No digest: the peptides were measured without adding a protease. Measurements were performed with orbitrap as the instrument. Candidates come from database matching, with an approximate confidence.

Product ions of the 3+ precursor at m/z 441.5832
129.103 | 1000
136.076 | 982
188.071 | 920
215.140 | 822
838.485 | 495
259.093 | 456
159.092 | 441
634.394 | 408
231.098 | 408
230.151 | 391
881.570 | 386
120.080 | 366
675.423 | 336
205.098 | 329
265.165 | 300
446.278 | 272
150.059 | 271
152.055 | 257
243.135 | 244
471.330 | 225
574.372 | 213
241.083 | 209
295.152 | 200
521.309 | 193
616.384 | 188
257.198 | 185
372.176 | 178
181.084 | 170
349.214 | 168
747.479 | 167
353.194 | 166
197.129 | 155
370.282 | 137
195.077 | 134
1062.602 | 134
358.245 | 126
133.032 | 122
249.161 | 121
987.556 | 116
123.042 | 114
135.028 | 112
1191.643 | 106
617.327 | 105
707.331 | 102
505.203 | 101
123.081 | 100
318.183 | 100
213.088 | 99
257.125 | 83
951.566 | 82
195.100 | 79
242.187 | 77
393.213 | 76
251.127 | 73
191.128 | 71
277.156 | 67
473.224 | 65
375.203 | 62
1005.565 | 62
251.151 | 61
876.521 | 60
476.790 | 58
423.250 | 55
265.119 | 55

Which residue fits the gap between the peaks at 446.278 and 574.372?
The observed gap, 128.094, agrees with the residue mass of lysine (K), 128.095.

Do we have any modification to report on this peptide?
No, none to report.

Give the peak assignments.
205.098	y1 +W
318.183	y2 +L
446.278	y3 +K
574.372	y4 +K
675.423	y5 +T
838.485	y6 +Y
951.566	y7 +L
243.135	b2 +LE
372.176	b3 +E
1005.565	b8
1062.602	y8-H2O
1191.643	y9-H2O
987.556	b8-H2O
215.140	a2
358.245	int TKK
370.282	int KKL
375.203	int YTK-H2O
393.213	int YTK
471.330	int TKKL
521.309	int YTKK
136.076	immonium Y
159.092	immonium W

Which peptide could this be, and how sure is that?
  LEELYTKKLW (confidence 99%)

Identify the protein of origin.
26S proteasome non-ATPase regulatory subunit 13 (PSMD13, Q9UNM6), residues 25 to 34.